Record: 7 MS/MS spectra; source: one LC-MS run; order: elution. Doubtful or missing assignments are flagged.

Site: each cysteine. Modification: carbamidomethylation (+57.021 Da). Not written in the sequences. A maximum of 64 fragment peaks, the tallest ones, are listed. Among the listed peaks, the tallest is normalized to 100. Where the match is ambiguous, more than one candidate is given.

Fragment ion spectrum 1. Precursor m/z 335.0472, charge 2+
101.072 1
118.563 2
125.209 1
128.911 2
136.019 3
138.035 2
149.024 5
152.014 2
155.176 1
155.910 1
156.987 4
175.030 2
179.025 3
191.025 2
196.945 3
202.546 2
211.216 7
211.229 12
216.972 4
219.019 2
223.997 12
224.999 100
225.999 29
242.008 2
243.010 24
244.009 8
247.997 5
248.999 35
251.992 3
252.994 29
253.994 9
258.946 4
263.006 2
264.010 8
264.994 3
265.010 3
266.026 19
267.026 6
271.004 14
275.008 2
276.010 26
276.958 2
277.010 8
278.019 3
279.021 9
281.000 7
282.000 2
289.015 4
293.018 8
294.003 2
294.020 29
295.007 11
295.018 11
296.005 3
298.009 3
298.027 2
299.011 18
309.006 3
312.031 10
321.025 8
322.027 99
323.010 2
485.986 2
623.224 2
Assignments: none made
Putative peptide: no confident match

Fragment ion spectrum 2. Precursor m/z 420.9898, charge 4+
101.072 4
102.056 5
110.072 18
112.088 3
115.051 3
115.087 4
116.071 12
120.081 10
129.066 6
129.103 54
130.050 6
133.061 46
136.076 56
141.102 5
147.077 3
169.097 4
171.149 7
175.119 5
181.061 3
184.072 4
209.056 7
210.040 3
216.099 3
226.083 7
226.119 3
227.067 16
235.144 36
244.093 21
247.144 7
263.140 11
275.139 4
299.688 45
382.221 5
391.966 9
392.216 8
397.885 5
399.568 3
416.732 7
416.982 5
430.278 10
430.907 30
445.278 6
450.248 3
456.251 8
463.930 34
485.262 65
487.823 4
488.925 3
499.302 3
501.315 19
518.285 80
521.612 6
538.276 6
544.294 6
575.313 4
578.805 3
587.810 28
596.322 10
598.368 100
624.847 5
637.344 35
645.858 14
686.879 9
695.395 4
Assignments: imm R-NH3 at 112.088; imm Y at 136.076; b2-NH3+ at 275.139; y10+++ at 397.885; prec-NH3++++ at 416.732; prec-NH3++++ isotope at 416.982; y11+++ at 430.907; y12+++ at 463.930; y13+++ at 518.285; y9-NH3++ at 544.294; y10-NH3++ at 587.810; y10++ at 596.322; y11-NH3++ at 637.344; y11++ at 645.858; y12-NH3++ at 686.879; y12++ at 695.395
Putative peptide: KYVVSTRIRCGRSV
Certainty: 0.85
Close rivals: anything else, probability 0.15
Formula: C71H125N25O20S; Bond coverage: 4 of 13; Order not fixed by the main ion series: S5-V14

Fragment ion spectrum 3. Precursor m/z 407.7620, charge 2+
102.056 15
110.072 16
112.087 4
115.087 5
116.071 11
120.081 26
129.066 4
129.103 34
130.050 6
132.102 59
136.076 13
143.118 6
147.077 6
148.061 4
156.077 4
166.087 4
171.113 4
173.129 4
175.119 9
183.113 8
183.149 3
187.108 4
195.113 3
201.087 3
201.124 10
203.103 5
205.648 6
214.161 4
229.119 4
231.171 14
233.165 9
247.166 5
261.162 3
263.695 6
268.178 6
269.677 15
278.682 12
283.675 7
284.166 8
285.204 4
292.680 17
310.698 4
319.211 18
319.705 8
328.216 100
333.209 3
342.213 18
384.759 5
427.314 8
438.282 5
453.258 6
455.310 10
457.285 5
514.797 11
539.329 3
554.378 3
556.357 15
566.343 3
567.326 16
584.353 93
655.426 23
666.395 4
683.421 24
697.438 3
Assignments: none made
Putative peptide: not identified

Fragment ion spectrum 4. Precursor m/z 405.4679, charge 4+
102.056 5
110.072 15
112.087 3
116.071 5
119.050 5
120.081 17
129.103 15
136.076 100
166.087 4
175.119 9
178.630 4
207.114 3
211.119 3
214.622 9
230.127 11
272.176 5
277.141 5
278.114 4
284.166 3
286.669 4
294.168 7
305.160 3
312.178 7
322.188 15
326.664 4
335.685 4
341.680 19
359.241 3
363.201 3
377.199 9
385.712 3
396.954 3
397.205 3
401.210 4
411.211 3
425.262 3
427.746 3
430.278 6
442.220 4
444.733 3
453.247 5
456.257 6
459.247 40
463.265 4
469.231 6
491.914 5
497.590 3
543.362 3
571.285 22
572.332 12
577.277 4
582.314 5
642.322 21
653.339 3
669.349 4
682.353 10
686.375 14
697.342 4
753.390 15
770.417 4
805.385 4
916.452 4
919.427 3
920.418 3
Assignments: none made
Putative peptide: not identified

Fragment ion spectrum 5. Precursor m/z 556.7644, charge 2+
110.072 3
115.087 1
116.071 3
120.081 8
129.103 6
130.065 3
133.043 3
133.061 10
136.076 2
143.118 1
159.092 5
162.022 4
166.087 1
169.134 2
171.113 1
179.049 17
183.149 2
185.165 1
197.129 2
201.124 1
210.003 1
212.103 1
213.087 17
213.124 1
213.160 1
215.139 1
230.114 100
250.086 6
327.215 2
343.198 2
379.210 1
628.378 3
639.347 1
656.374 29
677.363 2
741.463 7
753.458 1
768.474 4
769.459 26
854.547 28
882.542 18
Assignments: imm F at 120.081; imm C(cam) at 133.043; imm W at 159.092; y1+ at 179.049; y2+ at 250.086; b7+ at 677.363
Putative peptide: KSTGGFVWAC
Certainty: 0.75
Close rivals: anything else, probability 0.25

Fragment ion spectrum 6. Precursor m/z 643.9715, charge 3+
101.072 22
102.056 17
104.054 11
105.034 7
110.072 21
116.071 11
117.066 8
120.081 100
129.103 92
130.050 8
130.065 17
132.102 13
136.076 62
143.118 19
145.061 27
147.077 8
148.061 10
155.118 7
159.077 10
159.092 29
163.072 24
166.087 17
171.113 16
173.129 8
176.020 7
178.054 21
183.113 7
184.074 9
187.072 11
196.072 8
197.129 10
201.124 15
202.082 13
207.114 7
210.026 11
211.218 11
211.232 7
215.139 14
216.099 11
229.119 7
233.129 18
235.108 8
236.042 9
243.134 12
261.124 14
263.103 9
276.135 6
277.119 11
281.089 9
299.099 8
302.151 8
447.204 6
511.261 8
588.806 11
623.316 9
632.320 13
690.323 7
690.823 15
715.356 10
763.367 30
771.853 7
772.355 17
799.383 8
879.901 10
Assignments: imm E at 102.056; imm M at 104.054; imm F at 120.081; y2-H2O+ at 145.061; imm W at 159.092; y2+ at 163.072; b2-NH3+ at 183.113; y3-H2O+ at 202.082; b10++ at 588.806; b11-H2O++ at 623.316; b11++ at 632.320; b13++ at 763.367
Putative peptide: KAMAWRGVFESFDANGSG
Certainty: 0.60
Close rivals: anything else, probability 0.40

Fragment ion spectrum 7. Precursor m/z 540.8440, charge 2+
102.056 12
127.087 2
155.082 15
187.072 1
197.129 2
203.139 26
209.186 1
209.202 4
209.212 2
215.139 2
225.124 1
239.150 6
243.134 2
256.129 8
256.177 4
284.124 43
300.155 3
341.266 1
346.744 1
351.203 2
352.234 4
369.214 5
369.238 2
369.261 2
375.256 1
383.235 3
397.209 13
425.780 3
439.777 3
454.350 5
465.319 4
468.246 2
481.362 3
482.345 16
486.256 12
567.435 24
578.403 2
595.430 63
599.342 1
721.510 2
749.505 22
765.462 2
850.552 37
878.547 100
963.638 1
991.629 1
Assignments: none made
Putative peptide: no confident match

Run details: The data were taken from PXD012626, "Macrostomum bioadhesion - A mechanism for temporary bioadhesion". This one is from Macrostomum lignano. Recorded for this sample: strain: DV1; material: tail tissue; extract: deglycosylated. Enzymatic digestion was performed using Lys-N. These are HCD spectra acquired on Q Exactive.